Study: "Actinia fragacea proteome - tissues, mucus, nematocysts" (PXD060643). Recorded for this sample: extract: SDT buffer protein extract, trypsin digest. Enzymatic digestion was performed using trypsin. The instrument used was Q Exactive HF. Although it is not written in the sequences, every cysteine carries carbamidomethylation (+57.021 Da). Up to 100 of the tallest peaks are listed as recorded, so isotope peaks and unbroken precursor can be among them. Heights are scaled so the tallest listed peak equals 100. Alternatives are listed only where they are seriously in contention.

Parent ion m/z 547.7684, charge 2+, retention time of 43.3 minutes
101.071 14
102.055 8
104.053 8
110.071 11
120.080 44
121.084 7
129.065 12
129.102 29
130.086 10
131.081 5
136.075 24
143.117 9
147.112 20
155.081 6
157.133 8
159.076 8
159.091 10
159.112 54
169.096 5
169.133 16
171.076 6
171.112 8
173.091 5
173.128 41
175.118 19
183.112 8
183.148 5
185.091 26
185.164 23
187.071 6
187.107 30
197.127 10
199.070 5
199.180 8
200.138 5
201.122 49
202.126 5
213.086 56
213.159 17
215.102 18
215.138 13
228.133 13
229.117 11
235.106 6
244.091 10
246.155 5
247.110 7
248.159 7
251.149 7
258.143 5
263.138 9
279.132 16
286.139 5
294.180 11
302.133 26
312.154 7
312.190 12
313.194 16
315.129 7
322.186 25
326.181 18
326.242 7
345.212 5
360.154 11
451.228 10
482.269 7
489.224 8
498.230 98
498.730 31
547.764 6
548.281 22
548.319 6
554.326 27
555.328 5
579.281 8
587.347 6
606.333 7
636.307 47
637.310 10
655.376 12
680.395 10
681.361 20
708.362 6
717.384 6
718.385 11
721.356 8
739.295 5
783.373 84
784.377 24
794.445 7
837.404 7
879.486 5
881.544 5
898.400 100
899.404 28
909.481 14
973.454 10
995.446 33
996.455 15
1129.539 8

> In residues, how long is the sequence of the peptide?
The peptide has 9 residues.

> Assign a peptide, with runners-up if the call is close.
- VPDFGQEFR (0.99)

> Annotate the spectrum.
101.071 [imm(Q)]; 102.055 [imm(E)]; 120.080 [imm(F)]; 121.084 [imm(F) iso1]; 169.133 [a2]; 175.118 [y1]; 197.127 [b2]; 312.154 [b3]; 315.129 [GQE internal]; 322.186 [y2]; 360.154 [PDF internal]; 451.228 [y3]; 489.224 [y8-H2O++]; 498.230 [y8++]; 498.730 [y8++ iso1]; 547.764 [prec++]; 579.281 [y4]; 636.307 [y5]; 637.310 [y5 iso1]; 783.373 [y6]; 784.377 [y6 iso1]; 898.400 [y7]; 899.404 [y7 iso1]; 995.446 [y8]; 996.455 [y8 iso1]

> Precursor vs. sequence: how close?
theoretical_mz=547.7669; error=+2.7 ppm.

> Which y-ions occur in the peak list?
y1, y2, y3, y4, y5, y6, y7 and y8.

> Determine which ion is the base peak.
The signal at m/z 898.400 corresponds to y7, namely the last 7 residues (DFGQEFR), charge 1+.